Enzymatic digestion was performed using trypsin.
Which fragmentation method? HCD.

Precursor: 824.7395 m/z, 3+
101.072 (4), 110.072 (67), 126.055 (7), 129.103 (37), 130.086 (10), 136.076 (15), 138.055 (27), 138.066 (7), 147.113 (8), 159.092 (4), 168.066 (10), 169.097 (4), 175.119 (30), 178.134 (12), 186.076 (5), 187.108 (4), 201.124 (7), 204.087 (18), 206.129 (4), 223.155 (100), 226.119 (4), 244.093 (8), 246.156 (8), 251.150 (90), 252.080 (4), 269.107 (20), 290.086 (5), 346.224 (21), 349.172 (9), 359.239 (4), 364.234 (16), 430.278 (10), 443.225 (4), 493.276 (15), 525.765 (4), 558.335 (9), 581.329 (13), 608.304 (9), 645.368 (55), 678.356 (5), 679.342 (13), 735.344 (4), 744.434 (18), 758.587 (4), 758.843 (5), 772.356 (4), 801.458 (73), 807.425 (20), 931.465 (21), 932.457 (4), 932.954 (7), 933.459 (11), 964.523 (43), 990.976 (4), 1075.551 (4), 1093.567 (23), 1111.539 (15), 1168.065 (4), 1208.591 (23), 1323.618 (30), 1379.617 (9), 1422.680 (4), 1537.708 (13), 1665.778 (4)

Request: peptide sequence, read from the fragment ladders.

The 3+ precursor at m/z 824.7395 corresponds to a neutral mass of 2471.197 Da.

y ladder from the C-terminus, baseline water + proton = 19.018:
y1 175.119: +156.101 = R
y2 246.156: +71.037 = A
y3 359.239: +113.083 = L/I
y4 430.278: +71.039 = A
y5 558.335: +128.057 = Q
y6 645.368: +87.033 = S
y7 744.434: +99.066 = V
y8 801.458: +57.024 = G
y9 964.523: +163.065 = Y
y10 1093.567: +129.044 = E
y11 1208.591: +115.024 = D
y12 1323.618: +115.027 = D
y13 1422.680: +99.062 = V
y14 1537.708: +115.028 = D
y15 1665.778: +128.070 = Q
From the last y ion up to MH+: 806.43 = an unassigned stretch

With a proton (1.007) as the starting point, the b ladder from the N-terminus reads:
b2 251.150: +250.143 = a mass that would fit H + L/I
b3 364.234: +113.084 = L/I
b4 493.276: +129.042 = E
b5 608.304: +115.028 = possibly D
b6 679.342: +71.038 = A

b 679.342 plus y 1665.778 differs from the neutral mass plus two protons by 128.09 = K

The steps fix <250.143>LE<115.028>AKQDVDDEYGVSQALAR, where a mass stands for residues that they leave open. Leu and Ile weigh the same, so both are written L.

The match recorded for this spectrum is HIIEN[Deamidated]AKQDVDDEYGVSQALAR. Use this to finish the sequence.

Gap 250.143 -> HI (250.143)
Gap 115.028 -> N[Deamidated] (115.027)
The whole peptide comes to 2471.193 Da, against 2471.197 measured.

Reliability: 99%
Fragment annotation:
101.072  imm(Q)
110.072  imm(H)
136.076  imm(Y)
169.097  int VS-H2O
175.119  y(1)
187.108  int VS
223.155  a(2)
244.093  int QD
246.156  y(2)
251.150  b(2)
346.224  b(3)-H2O
359.239  y(3)
364.234  b(3)
430.278  y(4)
443.225  int N[Deamidated]AKQ
493.276  b(4)
525.765  b(9)²⁺
558.335  y(5)
608.304  b(5)
645.368  y(6)
679.342  b(6)
744.434  y(7)
801.458  y(8)
932.954  y(17)²⁺
933.459  y(17)²⁺ iso1
964.523  y(9)
1075.551  y(10)-H2O
1093.567  y(10)
1111.539  y(20)²⁺
1168.065  y(21)²⁺
1208.591  y(11)
1323.618  y(12)
1422.680  y(13)
1537.708  y(14)
1665.778  y(15)